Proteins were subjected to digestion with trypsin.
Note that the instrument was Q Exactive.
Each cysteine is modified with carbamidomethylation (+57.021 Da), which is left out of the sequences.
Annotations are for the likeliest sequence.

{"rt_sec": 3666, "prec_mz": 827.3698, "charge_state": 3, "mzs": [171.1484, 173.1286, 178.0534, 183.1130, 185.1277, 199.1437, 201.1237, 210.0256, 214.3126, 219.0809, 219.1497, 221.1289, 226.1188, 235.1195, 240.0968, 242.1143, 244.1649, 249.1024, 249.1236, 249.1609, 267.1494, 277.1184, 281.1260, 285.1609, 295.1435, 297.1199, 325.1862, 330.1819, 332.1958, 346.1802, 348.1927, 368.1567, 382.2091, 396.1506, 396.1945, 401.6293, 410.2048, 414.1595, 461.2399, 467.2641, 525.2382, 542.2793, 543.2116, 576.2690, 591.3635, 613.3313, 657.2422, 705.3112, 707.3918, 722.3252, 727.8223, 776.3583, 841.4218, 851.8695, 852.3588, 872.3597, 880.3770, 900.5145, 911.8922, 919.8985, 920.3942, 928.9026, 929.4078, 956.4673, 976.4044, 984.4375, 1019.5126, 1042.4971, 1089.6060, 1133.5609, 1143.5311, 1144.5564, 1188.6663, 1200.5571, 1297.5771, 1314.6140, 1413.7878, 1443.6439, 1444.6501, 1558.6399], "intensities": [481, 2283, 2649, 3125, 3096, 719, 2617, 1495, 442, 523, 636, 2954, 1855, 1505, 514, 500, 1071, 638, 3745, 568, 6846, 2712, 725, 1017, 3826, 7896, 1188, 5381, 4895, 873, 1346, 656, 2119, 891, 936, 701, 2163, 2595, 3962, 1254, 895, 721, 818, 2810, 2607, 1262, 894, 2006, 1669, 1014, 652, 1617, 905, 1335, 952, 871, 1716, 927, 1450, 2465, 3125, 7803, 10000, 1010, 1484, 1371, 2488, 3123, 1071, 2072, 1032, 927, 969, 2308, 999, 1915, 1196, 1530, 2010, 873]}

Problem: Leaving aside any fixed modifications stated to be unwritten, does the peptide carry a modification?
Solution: Yes, specifically a heavy SILAC label on K17 and a heavy SILAC label on R22.

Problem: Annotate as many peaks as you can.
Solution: y1 +R[Label:13C(6)15N(4)] at 185.1277 | y2 +F at 332.1958 | y3 +E at 461.2399 | y4 +D at 576.2690 | y5 +E at 705.3112 | y6 +K[Label:13C(6)15N(2)] at 841.4218 | y8 +SN at 1042.4971 | y9 +T at 1143.5311 | y10 +G at 1200.5571 | y11 +N at 1314.6140 | y12 +E at 1443.6439 | y12 2+ at 722.3252 | y15 2+ +SGD at 851.8695 | y16 2+ +G at 880.3770 | y17 2+ +P at 928.9026 | b2 +VT at 201.1237 | b3 +F at 348.1927 | y11-NH3 at 1297.5771 | y17-H2O 2+ at 919.8985 | y17-NH3 2+ at 920.3942 | y18-H2O 2+ at 984.4375 | b2-H2O at 183.1130 | b3-H2O at 330.1819 | a2 at 173.1286 | int. PGS at 242.1143 | int. TFF at 396.1945 | int. TFFE at 525.2382 | y17 2+ M+1 at 929.4078 | y12 M+1 at 1444.6501

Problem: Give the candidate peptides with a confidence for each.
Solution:
- VTFFEPGSGDENGTSNK[Label:13C(6)15N(2)]EDEFR[Label:13C(6)15N(4)] [99%]

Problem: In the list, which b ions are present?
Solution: b2 and b3.

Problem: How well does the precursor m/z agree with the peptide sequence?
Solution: By calculation the m/z is 827.3704, which means an error of -0.8 ppm.

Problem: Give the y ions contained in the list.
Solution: y1, y2, y3, y4, y5, y6, y8, y9, y10, y11, y12, y15, y16 and y17.